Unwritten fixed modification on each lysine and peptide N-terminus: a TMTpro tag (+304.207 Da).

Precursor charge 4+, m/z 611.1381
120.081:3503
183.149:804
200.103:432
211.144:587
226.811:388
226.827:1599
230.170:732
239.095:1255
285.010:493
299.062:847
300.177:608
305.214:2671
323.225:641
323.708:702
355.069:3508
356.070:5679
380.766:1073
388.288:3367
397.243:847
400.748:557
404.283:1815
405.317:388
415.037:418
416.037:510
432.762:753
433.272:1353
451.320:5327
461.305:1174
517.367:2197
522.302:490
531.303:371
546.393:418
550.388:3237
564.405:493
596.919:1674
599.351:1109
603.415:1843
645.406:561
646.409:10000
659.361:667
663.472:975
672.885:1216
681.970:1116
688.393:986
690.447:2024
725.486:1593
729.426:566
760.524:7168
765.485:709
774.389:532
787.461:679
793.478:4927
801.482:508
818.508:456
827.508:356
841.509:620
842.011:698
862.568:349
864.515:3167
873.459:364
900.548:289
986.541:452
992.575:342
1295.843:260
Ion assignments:
- 451.320: y1
- 550.388: y2
- 663.472: y3
- 760.524: y4
- 380.766: y4²⁺
- 596.919: y5²⁺
- 681.970: y7²⁺
- 725.486: y8²⁺
- 404.283: b1
- 517.367: b2
- 646.409: b3
- 793.478: b4
- 864.515: b5
- 992.575: b6
- 841.509: b10²⁺
- 765.485: a4
- 183.149: internal PL-CO
- 200.103: internal AQ
- 211.144: internal PL
- 546.393: internal LK
- 603.415: internal GLK
- 690.447: internal SGLK
- 120.081: imm. F
- 305.214: cleaved tag
- 842.011: b10²⁺+i
Proposed sequence: VIEFAQSGLKPLVK (confidence 99%)
Modifications: only the fixed ones; Theoretical neutral mass: 2440.5239 Da; Precursor error: -0.2 ppm; Share of listed intensity explained: 62%; Bonds covered: 12 of 13; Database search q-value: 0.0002; Order taken from the database: G8-L9

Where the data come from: The digest was prepared with trypsin. The mass spectrometer was Orbitrap Fusion Lumos.